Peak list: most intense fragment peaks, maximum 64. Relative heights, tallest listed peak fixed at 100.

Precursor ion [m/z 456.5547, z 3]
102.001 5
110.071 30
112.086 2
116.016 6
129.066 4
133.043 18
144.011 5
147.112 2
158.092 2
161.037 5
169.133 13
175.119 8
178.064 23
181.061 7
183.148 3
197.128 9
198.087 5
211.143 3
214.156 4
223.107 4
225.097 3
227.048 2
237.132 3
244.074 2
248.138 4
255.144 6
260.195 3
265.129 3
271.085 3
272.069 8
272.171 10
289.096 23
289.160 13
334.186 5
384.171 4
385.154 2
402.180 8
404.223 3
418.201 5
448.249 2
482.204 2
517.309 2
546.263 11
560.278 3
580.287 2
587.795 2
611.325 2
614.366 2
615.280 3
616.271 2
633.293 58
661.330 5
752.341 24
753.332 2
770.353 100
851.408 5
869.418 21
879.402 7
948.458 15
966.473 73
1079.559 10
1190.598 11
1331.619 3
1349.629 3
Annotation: 175.119 = y1 +R, 289.160 = y2 +N, 418.201 = y3 +E, 546.263 = y4 +Q, 633.293 = y5 +S, 770.353 = y6 +H, 869.418 = y7 +V, 966.473 = y8 +P, 1079.559 = y9 +I, 289.096 = b2 +C(+57.02)Q, 402.180 = b3 +I, 158.092 = y1-NH3, 615.280 = y5-H2O, 616.271 = y5-NH3, 752.341 = y6-H2O, 753.332 = y6-NH3, 851.408 = y7-H2O, 948.458 = y8-H2O, 1190.598 = y10-NH3, 271.085 = b2-H2O, 272.069 = b2-NH3, 384.171 = b3-H2O, 385.154 = b3-NH3, 482.204 = b4-NH3, 580.287 = b5-H2O, 133.043 = a1, 169.133 = PV-CO internal, 183.148 = IP-CO internal, 197.128 = PV internal, 211.143 = IP internal, 225.097 = HS internal, 237.132 = VH internal, 334.186 = PVH internal, 110.071 = Imm-H, 112.086 = Imm-R-NH3
Sequences that fit:
  C(+57.02)QIPVHSQENR: 99%
Modifications: carbamidomethylation on C1
Chemical formula: C55H90N20O19S
Error: +0.8 ppm
Explained intensity: 79%
Bonds covered: 9 of 10
Measured neutral mass: 1366.642 Da

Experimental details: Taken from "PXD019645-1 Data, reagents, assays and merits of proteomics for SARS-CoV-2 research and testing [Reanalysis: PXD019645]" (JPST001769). Digestion enzyme: trypsin. Instrument of acquisition: Orbitrap Fusion Lumos.